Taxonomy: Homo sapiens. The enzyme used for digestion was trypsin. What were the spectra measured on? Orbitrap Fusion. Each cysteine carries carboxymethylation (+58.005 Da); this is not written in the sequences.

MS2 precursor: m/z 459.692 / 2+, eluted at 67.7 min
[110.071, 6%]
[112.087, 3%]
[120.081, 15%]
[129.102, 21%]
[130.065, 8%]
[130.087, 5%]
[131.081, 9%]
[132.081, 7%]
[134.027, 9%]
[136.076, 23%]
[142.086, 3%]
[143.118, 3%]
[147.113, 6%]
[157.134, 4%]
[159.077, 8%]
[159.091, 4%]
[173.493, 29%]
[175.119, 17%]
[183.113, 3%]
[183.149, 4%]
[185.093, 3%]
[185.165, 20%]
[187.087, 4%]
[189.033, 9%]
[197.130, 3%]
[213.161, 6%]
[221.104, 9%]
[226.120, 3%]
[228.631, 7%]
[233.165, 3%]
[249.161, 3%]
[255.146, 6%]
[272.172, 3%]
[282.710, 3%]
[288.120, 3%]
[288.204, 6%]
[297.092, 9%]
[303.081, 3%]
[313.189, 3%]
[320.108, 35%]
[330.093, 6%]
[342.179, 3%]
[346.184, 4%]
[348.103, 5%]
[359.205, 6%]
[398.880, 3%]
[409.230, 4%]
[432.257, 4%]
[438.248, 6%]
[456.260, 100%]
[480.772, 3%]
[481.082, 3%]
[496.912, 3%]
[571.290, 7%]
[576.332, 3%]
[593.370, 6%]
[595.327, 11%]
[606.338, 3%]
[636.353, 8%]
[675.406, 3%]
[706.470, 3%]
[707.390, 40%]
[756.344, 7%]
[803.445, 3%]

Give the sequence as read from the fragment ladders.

The neutral mass calculated from the precursor m/z 459.692 and charge 2+ is 917.369 Da.

y series, C-terminal end first, starting from the mass of water plus a proton (19.018):
y1 175.119: +156.101 = R
y2 272.172: +97.053 = P
y3 359.205: +87.033 = S
y4 456.260: +97.055 = P
y5 571.290: +115.030 = D
How far from the last y ion to MH+? 347.09 = a gap (could be C(+58.01) + W, in either order)

Sequence with mass gaps: [gap 347.09]DPSPR.

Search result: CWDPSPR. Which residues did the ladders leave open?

347.09 = C(+58.01)W (calculated 347.094)
Peptide mass: 917.370 Da (calculated).

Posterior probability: 99%
Peak labels: y4 at 456.260; a2 at 320.108; y1 at 175.119; a1 at 134.027; y5 at 571.290; y4^2 at 228.631; y2-NH3 at 255.146; b2-H2O at 330.093; y4-H2O at 438.248; y3 at 359.205; b2 at 348.103; imm(W) at 159.091; imm(R-NH3) at 112.087; y2 at 272.172; y3-NH3 at 342.179